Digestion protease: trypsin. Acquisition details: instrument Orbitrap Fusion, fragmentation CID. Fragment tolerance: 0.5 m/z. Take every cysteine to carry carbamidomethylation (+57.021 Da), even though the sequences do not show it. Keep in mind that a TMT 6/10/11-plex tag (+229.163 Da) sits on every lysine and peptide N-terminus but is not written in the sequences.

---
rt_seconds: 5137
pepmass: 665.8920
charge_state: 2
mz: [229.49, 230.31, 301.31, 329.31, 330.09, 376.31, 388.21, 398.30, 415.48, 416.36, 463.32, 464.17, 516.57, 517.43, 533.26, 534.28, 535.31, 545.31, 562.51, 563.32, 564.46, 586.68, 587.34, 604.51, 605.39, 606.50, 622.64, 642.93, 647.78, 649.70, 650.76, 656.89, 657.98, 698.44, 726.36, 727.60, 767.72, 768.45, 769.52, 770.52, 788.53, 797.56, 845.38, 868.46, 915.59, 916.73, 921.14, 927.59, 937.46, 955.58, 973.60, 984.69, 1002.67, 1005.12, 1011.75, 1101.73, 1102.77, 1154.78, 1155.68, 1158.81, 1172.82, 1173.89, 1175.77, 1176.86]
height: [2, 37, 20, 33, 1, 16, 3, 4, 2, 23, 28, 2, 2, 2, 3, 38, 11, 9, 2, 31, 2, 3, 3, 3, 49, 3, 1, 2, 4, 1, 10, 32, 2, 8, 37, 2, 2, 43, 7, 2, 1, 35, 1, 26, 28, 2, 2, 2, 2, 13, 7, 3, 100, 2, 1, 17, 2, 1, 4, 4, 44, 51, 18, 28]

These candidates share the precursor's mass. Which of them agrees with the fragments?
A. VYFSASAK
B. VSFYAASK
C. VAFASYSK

Answer B: VSFYAASK.

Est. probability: 99%
Peak identities: y_1 376.31, y_2 463.32, y_3 534.28, y_4 605.39, y_5 768.45, y_6 915.59, y_7 1002.67, b_1 329.31, b_2 416.36, b_3 563.32, b_4 726.36, b_5 797.56, b_6 868.46, b_7 955.58, y_4-H2O 587.34, y_7-H2O 984.69, b_2-H2O 398.30, b_3-H2O 545.31, b_7-H2O 937.46, a_1 301.31, a_2 388.21, a_4 698.44, p-H2O^2+ 656.89, y_2 isotope 464.17, b_3 isotope 564.46, y_4 isotope 606.50, y_6 isotope 916.73